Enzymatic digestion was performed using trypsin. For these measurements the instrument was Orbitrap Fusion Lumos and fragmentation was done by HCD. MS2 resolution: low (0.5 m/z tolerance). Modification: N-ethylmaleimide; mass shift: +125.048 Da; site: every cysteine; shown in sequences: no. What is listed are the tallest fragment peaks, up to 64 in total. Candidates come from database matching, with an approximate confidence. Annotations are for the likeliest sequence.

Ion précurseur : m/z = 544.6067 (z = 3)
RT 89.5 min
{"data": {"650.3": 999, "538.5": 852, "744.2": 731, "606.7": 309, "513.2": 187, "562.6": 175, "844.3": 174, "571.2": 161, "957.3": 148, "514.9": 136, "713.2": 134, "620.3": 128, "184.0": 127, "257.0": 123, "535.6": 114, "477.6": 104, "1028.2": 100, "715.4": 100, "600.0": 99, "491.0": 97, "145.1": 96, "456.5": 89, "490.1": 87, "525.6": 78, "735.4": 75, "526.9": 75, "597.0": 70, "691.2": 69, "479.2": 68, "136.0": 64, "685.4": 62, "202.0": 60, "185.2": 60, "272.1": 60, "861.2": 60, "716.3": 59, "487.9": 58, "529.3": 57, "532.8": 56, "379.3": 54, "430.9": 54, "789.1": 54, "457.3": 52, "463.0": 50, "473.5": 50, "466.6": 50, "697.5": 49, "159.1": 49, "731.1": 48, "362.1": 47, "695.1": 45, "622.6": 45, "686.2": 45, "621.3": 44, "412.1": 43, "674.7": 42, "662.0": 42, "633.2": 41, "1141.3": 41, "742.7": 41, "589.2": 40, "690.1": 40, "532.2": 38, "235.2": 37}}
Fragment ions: y5 = 600.0, y6 +L = 713.2, y7 +M = 844.3, y8 +L = 957.3, y8++ = 479.2, y9++ +A = 514.9, y10++ +L = 571.2, y11++ +A = 606.7, y12++ +S = 650.3, y13+++ +M = 477.6, y14++ +G = 744.2, b3 +GSG = 202.0, b6 +MSA = 491.0, y10-NH3++ or y10-H2O++ = 562.6, parent-H2O+++ = 538.5
Likeliest peptide: GSGMSALALMLHQMGK 0.99
Theoretical neutral mass: 1630.7993 Da | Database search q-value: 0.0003 | Order not fixed by the main ion series: G1-S2, H12-K16